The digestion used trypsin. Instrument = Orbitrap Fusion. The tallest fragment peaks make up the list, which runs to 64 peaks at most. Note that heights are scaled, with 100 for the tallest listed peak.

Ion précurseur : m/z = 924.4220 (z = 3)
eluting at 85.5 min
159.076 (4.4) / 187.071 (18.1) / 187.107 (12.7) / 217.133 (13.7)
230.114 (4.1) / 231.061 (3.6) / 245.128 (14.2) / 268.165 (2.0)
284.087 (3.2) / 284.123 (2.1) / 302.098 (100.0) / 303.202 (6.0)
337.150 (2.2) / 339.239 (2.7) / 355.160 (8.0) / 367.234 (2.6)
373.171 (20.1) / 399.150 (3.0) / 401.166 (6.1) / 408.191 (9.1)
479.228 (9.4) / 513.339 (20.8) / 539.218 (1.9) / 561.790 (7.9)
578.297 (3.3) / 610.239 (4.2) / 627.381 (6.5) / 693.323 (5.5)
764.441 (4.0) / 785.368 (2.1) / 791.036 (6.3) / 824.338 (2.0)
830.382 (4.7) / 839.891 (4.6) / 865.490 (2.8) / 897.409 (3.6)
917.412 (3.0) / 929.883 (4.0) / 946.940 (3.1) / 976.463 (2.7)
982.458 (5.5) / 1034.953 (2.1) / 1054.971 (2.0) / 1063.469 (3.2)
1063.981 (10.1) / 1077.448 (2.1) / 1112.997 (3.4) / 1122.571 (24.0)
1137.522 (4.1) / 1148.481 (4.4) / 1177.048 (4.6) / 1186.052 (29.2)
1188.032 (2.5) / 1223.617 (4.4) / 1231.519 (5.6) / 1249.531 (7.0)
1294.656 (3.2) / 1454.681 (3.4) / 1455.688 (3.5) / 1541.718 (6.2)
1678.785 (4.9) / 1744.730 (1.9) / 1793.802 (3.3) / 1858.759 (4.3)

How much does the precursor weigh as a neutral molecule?
The calculation (m/z − 1.00728) × 3 returns 2770.244 Da.

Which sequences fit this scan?
ADDVPFYAVDHSC[Carbamidomethyl]ATPC[Carbamidomethyl]THNPLGVK (99%)

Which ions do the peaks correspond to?
303.202 -> y3, 513.339 -> y5, 627.381 -> y6, 764.441 -> y7, 865.490 -> y8, 1122.571 -> y10, 561.790 -> y10++, 1223.617 -> y11, 1294.656 -> y12, 1454.681 -> y13, 1541.718 -> y14, 1678.785 -> y15, 839.891 -> y15++, 1793.802 -> y16, 897.409 -> y16++, 946.940 -> y17++, 982.458 -> y18++, 1063.981 -> y19++, 1137.522 -> y20++, 1186.052 -> y21++, 187.071 -> b2, 302.098 -> b3, 401.166 -> b4, 1177.048 -> y21-H2O++, 284.087 -> b3-H2O, 159.076 -> a2, 373.171 -> a4, 217.133 -> PF-CO internal, 231.061 -> DD internal, 245.128 -> PF internal, 268.165 -> PLG internal, 367.234 -> PLGV internal, 408.191 -> PFY internal, 479.228 -> PFYA internal, 578.297 -> PFYAV internal, 610.239 -> PC[Carbamidomethyl]THN internal, 693.323 -> PFYAVD internal, 1455.688 -> y13 M+1

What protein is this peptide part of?
Carbon monoxide dehydrogenase, large subunit (coxL-1, Q5LT95, Ruegeria pomeroyi), residues 717 to 741.

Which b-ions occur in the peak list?
b2, b3 and b4.

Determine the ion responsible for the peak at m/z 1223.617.
The ion observed at m/z 1223.617 is y11. It represents the last 11 residues (TPCTHNPLGVK), charge 1+.

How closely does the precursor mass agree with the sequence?
From the calculated m/z, 924.4233, an error of -1.4 ppm follows.